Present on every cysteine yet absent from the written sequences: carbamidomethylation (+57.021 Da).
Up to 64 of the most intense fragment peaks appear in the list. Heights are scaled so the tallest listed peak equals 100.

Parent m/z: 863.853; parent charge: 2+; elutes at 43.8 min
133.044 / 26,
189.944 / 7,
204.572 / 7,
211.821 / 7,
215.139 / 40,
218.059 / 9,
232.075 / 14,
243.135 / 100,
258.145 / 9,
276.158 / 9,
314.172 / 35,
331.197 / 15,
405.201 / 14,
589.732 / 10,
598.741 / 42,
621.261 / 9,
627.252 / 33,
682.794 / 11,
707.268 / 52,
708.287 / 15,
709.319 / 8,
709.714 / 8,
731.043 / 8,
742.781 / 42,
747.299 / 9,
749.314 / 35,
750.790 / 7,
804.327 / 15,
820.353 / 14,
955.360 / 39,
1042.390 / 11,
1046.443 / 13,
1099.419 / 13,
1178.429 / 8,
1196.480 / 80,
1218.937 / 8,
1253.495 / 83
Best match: LEACGPGSSCSSEEEK
Assignment confidence: almost certain, 99%
Molecular formula: C66H107N19O31S2; Calculated monoisotopic mass: 1725.6822 Da; Matched intensity: 77%; Cleavages seen: 10 of 15; From protein: Oxysterol-binding protein 2 (OSBP2, Q969R2); Order taken from the database: L1-E2, S9-S11, S12-E13, E15-K16
Ion assignments: imm. C(cam) at 133.044; a2 at 215.139; internal-CG at 218.059; internal-AC at 232.075; b2 at 243.135; y2-H2O at 258.145; y2 at 276.158; b3 at 314.172; y3 at 405.201; y11-H2O++ at 589.732; y11++ at 598.741; y5 at 621.261; y12++ at 627.252; y13++ at 707.268; y14++ at 742.781; y8 at 955.360; y9 at 1042.390; y10 at 1099.419; y11 at 1196.480; y12 at 1253.495

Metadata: Material from Homo sapiens was analysed. Recorded for this sample: material: colorectal tissue, microdissected cells (FFPE); clinical group: adenoma. Protein digestion was performed with trypsin. Ion dissociation was performed by HCD.